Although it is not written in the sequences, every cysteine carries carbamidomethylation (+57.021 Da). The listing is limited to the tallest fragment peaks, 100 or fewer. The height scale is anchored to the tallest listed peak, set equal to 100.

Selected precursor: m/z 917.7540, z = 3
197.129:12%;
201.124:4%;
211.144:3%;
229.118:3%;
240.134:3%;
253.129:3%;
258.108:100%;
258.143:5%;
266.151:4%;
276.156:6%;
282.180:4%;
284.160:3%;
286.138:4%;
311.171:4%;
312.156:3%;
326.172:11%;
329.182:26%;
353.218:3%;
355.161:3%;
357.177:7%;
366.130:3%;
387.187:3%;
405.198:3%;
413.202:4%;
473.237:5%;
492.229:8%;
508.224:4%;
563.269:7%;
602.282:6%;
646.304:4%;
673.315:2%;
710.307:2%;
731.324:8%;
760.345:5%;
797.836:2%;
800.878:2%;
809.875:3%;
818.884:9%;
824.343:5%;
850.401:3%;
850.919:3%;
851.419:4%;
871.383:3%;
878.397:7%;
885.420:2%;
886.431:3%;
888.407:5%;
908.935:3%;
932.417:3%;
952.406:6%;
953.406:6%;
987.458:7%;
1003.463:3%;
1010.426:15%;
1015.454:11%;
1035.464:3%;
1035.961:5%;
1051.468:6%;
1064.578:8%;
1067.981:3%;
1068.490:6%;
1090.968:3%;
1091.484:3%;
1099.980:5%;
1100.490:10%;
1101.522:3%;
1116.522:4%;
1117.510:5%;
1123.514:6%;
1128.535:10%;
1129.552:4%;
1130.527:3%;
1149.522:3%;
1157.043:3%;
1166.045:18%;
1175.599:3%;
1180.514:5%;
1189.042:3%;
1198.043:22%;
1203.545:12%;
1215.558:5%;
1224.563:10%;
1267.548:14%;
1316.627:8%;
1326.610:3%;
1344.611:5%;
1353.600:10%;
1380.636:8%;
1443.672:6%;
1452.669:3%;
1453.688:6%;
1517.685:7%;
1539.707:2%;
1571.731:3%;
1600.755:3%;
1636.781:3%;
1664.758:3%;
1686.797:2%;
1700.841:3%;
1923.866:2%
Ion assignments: b3 = 258.108 | a4 = 329.182 | y20^2+ = 1198.043 | y20-CH4SO^2+ = 1166.045 | y11 = 1267.548 | internal VP = 197.129 | y11-CH4SO = 1203.545 | internal PVE = 326.172 | b12-H2O = 1353.600 | y18^2+ isotope = 1100.490 | internal PVEFEE = 731.324 | y4 = 492.229 | y12-CH4SO = 1316.627 | y12 = 1380.636 | y13 = 1517.685 | b4 = 357.177 | y5 = 563.269 | y16-NH3^2+ = 953.406 | y18-CH4SO^2+ isotope = 1068.490 | y9 = 1051.468 | internal PVEFE = 602.282 | y2 = 276.156 | y8 = 952.406 | y13-CH4SO = 1453.688 | y2-H2O = 258.143 | y7 = 824.343 | y19-CH4SO^2+ = 1117.510 | y18^2+ = 1099.980 | y7-CH4SO = 760.345 | y15-H2O^2+ = 888.407 | y17^2+ isotope = 1035.961 | internal PVEF = 473.237 | y10 = 1180.514 | internal LS = 201.124 | internal ADV = 286.138 | y6-CH4SO = 646.304 | y10-CH4SO = 1116.522 | y18-CH4SO^2+ = 1067.981 | internal DVP = 312.156 | y20-H2O^2+ = 1189.042 | b20^2+ = 1130.527 | y3-H2O = 387.187 | y14-CH4SO = 1600.755 | y17-CH4SO^2+ = 1003.463 | y19^2+ = 1149.522 | b14 = 1571.731 | y14 = 1664.758 | y18-H2O^2+ = 1090.968 | y3 = 405.198 | y17^2+ = 1035.464 | internal VE = 229.118 | y6 = 710.307
Candidate: AADVPVEFEEFHLSEVQNM(+15.99)ASEEK (secure)
Modifications: oxidation on M19; Error: +0.7 ppm; Cleavages seen: 18 of 23; From protein: Isocitrate dehydrogenase [NAD] subunit, mitochondrial (idh3b, A0A2R8QPC9); Position in protein: 74-97; Species: Danio rerio; Neutral mass: 2750.240 Da; Residues whose order the peaks leave open: A1-D3, F8-E10, E23-K24

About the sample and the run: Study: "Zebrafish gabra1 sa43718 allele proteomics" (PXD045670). Organism: Danio rerio. Experimental condition: material: whole brain homogenate. The digest was prepared with trypsin. Acquired on Q Exactive.